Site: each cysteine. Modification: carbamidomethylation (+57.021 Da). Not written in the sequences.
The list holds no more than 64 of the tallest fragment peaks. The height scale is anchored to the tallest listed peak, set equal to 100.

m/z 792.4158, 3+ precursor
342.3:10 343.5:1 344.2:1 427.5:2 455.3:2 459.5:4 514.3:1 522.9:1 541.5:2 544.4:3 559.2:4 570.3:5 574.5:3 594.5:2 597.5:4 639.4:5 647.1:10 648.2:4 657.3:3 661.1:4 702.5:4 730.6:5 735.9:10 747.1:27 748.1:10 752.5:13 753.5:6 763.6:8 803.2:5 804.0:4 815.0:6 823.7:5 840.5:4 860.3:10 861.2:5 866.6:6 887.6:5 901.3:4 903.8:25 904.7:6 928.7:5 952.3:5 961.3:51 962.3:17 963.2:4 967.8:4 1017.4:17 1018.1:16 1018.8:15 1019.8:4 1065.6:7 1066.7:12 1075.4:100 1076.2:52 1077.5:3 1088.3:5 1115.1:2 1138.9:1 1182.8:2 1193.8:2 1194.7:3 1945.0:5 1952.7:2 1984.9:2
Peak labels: {"y(4)": 459.5, "y(5) +D": 574.5, "y(7) +YE": 866.6, "y(10) +KAQ": 1193.8, "y(10)++": 597.5, "y(13)++ +AEV": 747.1, "y(15)++ +II": 860.3, "y(16)++ +S": 903.8, "y(17)++ +D": 961.3, "y(18)++ +L": 1017.4, "y(19)++ +D": 1075.4, "b(3) +(+26)-SLD": 342.3, "b(4) +L": 455.3, "b(5) +D": 570.3, "b(6) +S": 657.3, "b(11)": 1182.8, "y(12)-H2O++": 702.5, "y(17)-H2O++": 952.3, "b(6)-H2O": 639.4, "b(7)-H2O": 752.5, "y(11)++ or b(12)-H2O++": 647.1, "b(7)-H2O M+1": 753.5}
Likeliest peptide: (+26)-SLDLDSIIAEVKAQYEDIAQK
Conf.: probable, 85%
Also possible: none in contention
Modified residues: an acetaldehyde adduct on the N-terminus; Mass error: -0.5 ppm; Share of listed intensity explained: 55%; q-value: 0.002; From protein: Keratin, type II cytoskeletal 1 (KRT1, P04264); Species: Homo sapiens; Order taken from the database: S1-L2, A9-V11, K12-Q14, Y15-E16, I18-K21

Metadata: The origin of the sample is Arabidopsis thaliana. Peptides were produced with trypsin as the protease. Measured on LTQ Orbitrap Velos. Fragment tolerance: 0.5 m/z.